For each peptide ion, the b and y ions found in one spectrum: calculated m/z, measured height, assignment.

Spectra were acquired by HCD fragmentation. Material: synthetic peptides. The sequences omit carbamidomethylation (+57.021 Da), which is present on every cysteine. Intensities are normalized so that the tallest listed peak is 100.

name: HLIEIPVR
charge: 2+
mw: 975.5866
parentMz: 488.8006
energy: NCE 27
x: [175.12,251.15,364.23,371.24,484.32,493.28,606.36,613.37,726.45,802.48,839.53]
height: [7,78,9,7,18,6,5,25,100,1,34]
assignment: ["y1","b2","b3","y3","y4","b4","b5","y5","y6","b7","y7"]

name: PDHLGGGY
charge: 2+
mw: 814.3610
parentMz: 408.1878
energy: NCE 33
x: [182.08,213.09,232.12,239.10,260.63,289.14,296.12,317.65,350.15,353.15,463.23,466.23,520.25,577.27,603.29,634.29,718.32]
height: [100,3,2,42,5,7,6,3,56,3,7,2,6,12,3,30,6]
assignment: ["y1","b2","b4 2+","y2","b5 2+","b6 2+","y3","b7 2+","b3","y4","b4","y5","b5","b6","y6","b7","y7"]

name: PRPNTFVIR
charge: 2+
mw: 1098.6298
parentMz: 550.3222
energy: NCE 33
x: [175.12,288.20,357.19,387.27,406.72,423.75,566.30,635.39,713.37,749.43,812.44,846.48]
height: [100,5,8,5,7,8,16,4,40,9,63,44]
assignment: ["y1","y2","b6 2+","y3","b7 2+","y7 2+","b5","y5","b6","y6","b7","y7"]

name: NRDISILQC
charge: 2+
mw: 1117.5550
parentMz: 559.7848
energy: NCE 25
x: [179.05,307.11,406.73,420.19,470.76,499.26,586.29,699.38,812.46,940.52]
height: [69,42,12,20,5,13,8,90,100,88]
assignment: ["y1","y2","b7 2+","y3","b8 2+","b4","b5","b6","b7","b8"]

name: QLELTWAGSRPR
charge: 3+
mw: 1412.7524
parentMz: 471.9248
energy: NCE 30
x: [175.12,242.15,272.17,286.67,322.19,415.23,465.75,522.29,572.33,586.81,643.36,829.44]
height: [3,4,6,6,15,39,85,63,7,100,23,3]
assignment: ["y1","b2","y2","y5 2+","y6 2+","y7 2+","y8 2+","y9 2+","y5","y10 2+","y6","y7"]

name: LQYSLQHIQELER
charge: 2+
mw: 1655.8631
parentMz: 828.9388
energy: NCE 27
x: [175.12,242.15,304.16,405.21,417.25,462.75,492.25,526.78,546.29,583.32,605.33,626.84,674.35,708.37,733.39,772.40,787.43,870.45,924.49,983.53,1052.55,1111.59,1165.63,1240.63,1252.66,1353.72,1415.73,1482.76]
height: [21,93,10,19,19,6,19,3,17,7,6,26,51,97,9,17,52,22,100,18,73,9,29,7,45,5,74,9]
assignment: ["y1","b2","y2","b3","y3","y7 2+","b4","y8 2+","y4","y9 2+","b5","y10 2+","y5","y11 2+","b6","y12 2+","y6","b7","y7","b8","y8","b9","y9","b10","y10","b11","y11","b12"]

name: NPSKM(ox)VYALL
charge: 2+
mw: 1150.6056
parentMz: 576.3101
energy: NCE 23
x: [132.10,212.10,245.19,316.22,418.70,427.23,454.22,479.29,510.76,519.29,673.33,836.40,853.49,907.43,940.52,1020.52]
height: [15,6,46,7,10,3,84,5,89,24,12,18,4,100,8,21]
assignment: ["y1","b2","y2","y3","b7 2+","b4","b8 2+","y4","b9 2+","y9 2+","b6","b7","y7","b8","y8","b9"]

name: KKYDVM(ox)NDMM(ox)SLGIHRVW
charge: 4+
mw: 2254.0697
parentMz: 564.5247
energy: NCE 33
x: [129.10,205.10,257.20,268.15,299.17,304.17,317.68,337.49,355.71,384.22,391.20,415.88,420.26,430.18,440.76,448.22,454.22,460.27,484.28,492.24,505.73,535.29,541.25,557.79,571.25,574.27,597.33,623.32,634.36,644.77,651.31,680.83,688.29,710.41,737.85,767.43,781.39,811.37,880.52,967.55,1010.46,1114.58]
height: [81,52,11,10,47,6,6,1,11,29,10,5,8,3,16,6,3,42,27,2,36,22,2,35,15,2,100,32,22,6,2,18,6,15,22,98,7,7,12,17,2,3]
assignment: ["b2 2+","y1","b2","b4 2+","y4 2+","y2","b5 2+","b8 3+","y5 2+","y6 2+","b6 2+","y10 3+","b3","b10 3+","y7 2+","b7 2+","y11 3+","y3","y8 2+","y12 3+","b8 2+","b4","y13 3+","y9 2+","b9 2+","y14 3+","y4","y10 2+","b5","b10 2+","b16 3+","y11 2+","b11 2+","y5","y12 2+","y6","b6","y13 2+","y7","y8","b8","y9"]

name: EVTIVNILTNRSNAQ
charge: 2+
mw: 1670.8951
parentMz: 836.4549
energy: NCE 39
x: [147.08,218.11,229.12,330.17,332.16,443.25,575.29,689.33,790.38,903.46,1016.55,1130.59,1229.66,1342.74,1443.79]
height: [80,4,56,78,13,20,14,19,44,78,29,100,65,10,13]
assignment: ["y1","y2","b2","b3","y3","b4","y5","y6","y7","y8","y9","y10","y11","y12","y13"]

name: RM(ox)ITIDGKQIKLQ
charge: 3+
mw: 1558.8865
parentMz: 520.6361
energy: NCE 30
x: [147.08,259.64,260.16,304.14,315.20,379.25,388.26,407.76,417.23,465.27,501.34,518.28,530.28,572.34,586.83,629.40,631.36,650.87,707.42,746.39,757.49,803.41,814.51,929.54,931.50]
height: [82,12,29,3,3,11,25,100,11,11,34,25,19,1,16,47,22,16,29,62,1,21,5,7,10]
assignment: ["y1","b4 2+","y2","b2","y5 2+","y6 2+","y3","y7 2+","b3","y8 2+","y4","b4","b9 2+","y10 2+","b10 2+","y5","b5","b11 2+","b12 2+","b6","y6","b7","y7","y8","b8"]

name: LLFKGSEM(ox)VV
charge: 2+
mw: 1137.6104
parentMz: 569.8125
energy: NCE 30
x: [118.09,217.15,227.18,364.19,374.24,388.22,461.74,646.39,765.38,775.43,912.45,922.47,1021.54,1025.53]
height: [29,41,67,4,6,9,59,4,10,44,47,100,21,9]
assignment: ["y1","y2","b2","y3","b3","b7 2+","b8 2+","b6","y7","b7","y8","b8","b9","y9"]